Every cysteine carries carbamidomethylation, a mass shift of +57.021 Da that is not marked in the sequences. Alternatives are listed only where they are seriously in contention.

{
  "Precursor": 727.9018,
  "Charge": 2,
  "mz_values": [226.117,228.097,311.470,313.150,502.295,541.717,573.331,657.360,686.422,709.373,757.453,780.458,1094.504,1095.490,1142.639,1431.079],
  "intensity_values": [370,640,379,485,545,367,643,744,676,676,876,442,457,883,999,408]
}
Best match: SPQSAQVALAGIQGK (strong)
Chemical formula: C62H107N19O21; Calculated monoisotopic mass: 1453.7889 Da; Precursor error: +0.1 ppm; Explained intensity: 48%; Cleavages seen: 5 of 14; From protein: tRNA modification GTPase MnmE (mnmE, B1XKC3); Neutral mass: 1453.789 Da; Order not fixed by the main ion series: S1-Q3, S4-V7, G11-K15
Fragment annotation: 226.117 [int. PQ]; 313.150 [b3]; 502.295 [y5]; 573.331 [y6]; 686.422 [y7]; 757.453 [y8]; 1142.639 [y12]

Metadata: Species listed for the study: Synechococcus sp. and Picosynechococcus sp. PCC 7002. Conditions of this sample: strain: PCC 7002; material: cells; medium: A+ medium, 37 °C, continuous light; treatment: biotin-phenol 2.5 mM 30 min then H2O2 10 mM 1 min (APEX2 labelling); extract: streptavidin enrichment of biotinylated proteins, on-bead trypsin digest. Enzyme: trypsin. Recorded on Q Exactive HF-X. These are deconvoluted peaks, so an ion of higher charge, the precursor included, can appear at its 1+ m/z.